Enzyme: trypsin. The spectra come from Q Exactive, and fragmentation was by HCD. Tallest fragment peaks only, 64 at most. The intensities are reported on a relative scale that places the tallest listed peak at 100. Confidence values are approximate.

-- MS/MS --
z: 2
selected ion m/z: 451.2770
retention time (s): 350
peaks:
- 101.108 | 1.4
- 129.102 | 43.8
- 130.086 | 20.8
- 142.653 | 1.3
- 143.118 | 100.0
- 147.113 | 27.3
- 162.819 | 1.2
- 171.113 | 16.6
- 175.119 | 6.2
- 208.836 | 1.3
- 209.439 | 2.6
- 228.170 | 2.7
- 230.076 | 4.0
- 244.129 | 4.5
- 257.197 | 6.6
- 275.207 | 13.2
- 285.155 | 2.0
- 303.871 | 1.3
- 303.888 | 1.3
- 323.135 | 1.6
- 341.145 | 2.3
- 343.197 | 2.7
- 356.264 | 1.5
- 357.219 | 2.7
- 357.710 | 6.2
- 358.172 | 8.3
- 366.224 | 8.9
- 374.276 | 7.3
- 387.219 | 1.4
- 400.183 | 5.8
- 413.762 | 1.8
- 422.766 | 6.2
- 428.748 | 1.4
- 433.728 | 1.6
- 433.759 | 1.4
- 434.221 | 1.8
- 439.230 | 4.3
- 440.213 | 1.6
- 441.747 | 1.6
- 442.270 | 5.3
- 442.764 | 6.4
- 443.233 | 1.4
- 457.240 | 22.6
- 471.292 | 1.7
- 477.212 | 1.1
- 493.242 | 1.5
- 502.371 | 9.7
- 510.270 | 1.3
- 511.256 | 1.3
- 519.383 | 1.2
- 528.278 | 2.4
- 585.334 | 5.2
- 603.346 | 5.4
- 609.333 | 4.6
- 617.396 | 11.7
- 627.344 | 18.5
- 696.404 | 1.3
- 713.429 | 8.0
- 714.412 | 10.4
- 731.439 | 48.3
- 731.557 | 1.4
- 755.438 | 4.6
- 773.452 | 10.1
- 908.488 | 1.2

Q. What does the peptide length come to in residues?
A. 8 residues long.

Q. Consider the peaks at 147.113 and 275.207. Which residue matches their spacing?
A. The interval measures 128.094 and matches lysine (K), residue mass 128.095.

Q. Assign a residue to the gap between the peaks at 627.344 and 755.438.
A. Difference 128.094, in line with lysine (K) (residue mass 128.095).

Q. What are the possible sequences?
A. GLNDKVKK
Reliability: 99%

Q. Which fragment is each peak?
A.
ion	m/z
imm K	101.108
y(1)-H2O	129.102
y(1)-NH3	130.086
a(2)	143.118
y(1)	147.113
b(2)	171.113
int. KV	228.170
int. ND	230.076
int. DK	244.129
y(2)-H2O	257.197
y(2)	275.207
b(3)	285.155
int. DKV	343.197
y(3)-H2O	356.264
y(6)-H2O++	357.219
y(6)-NH3++	357.710
int. NDK	358.172
y(6)++	366.224
y(3)	374.276
b(4)	400.183
y(7)-H2O++	413.762
y(7)++	422.766
precursor-H2O++	442.270
precursor-NH3++	442.764
int. NDKV	457.240
int. DKVK	471.292
y(4)	502.371
b(5)-H2O	510.270
b(5)-NH3	511.256
b(5)	528.278
b(6)-H2O	609.333
y(5)	617.396
b(6)	627.344
y(6)-H2O	713.429
y(6)-NH3	714.412
y(6)	731.439
b(7)	755.438

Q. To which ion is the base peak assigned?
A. The signal at m/z 143.118 corresponds to a(2), namely the first 2 residues (GL), charge 1+, minus CO.

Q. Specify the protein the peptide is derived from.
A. Trifunctional enzyme subunit alpha, mitochondrial (HADHA, P40939), residues 407 to 414.

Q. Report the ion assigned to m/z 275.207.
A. Peak at m/z 275.207, assigned y(2): the last 2 residues (KK), charge 1+.